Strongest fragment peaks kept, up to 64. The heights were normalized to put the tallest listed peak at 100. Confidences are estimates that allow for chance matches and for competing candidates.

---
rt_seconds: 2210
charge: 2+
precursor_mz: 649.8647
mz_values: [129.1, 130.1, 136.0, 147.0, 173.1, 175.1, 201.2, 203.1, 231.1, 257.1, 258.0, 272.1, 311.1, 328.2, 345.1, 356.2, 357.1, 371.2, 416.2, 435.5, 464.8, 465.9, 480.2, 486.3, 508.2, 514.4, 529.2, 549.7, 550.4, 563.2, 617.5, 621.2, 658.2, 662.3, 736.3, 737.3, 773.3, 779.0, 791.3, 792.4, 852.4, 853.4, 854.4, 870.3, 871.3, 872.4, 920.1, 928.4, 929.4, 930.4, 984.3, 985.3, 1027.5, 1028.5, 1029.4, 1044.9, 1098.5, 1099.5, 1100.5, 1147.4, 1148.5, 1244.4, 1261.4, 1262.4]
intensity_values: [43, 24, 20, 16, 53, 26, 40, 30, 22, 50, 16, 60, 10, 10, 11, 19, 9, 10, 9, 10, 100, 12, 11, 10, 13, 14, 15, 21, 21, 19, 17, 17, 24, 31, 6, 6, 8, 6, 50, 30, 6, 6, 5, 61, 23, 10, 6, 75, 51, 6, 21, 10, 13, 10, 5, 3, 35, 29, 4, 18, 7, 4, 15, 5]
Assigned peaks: {"a2": 173.1, "y1": 175.1, "b2": 201.2, "b3": 272.1, "b4": 371.2, "y3": 416.2, "y7++": 464.8, "a5": 480.2, "b5": 508.2, "y8++": 514.4, "y9++": 549.7, "y4": 563.2, "y5": 662.3, "b7": 736.3, "y6-H2O": 773.3, "y6": 791.3, "y6 13C": 792.4, "y7": 928.4, "y7 13C": 929.4, "y8": 1027.5, "y8 13C": 1028.5, "y9": 1098.5, "y9 13C": 1099.5}
Sequence: TVAVHEVFLQR, probability 0.99
Theoretical neutral mass: 1297.7143 Da
Precursor error: +0.4 ppm
Explained intensity: 53%
Cleavages seen: 8 of 10
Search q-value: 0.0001
Observed mass: 1297.715 Da
Order not shown by the fragments: T1-V2, L9-Q10

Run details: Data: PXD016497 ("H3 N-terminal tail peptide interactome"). Species sampled: Xenopus laevis. Conditions of this sample: material: egg extract; extract: biotinylated H3.3 N-terminal tail peptide pull-down, streptavidin beads. The digestion used trypsin. The instrument in this experiment was Orbitrap Fusion; ions were fragmented by HCD. The fragment scans are low resolution (about ±0.5 m/z).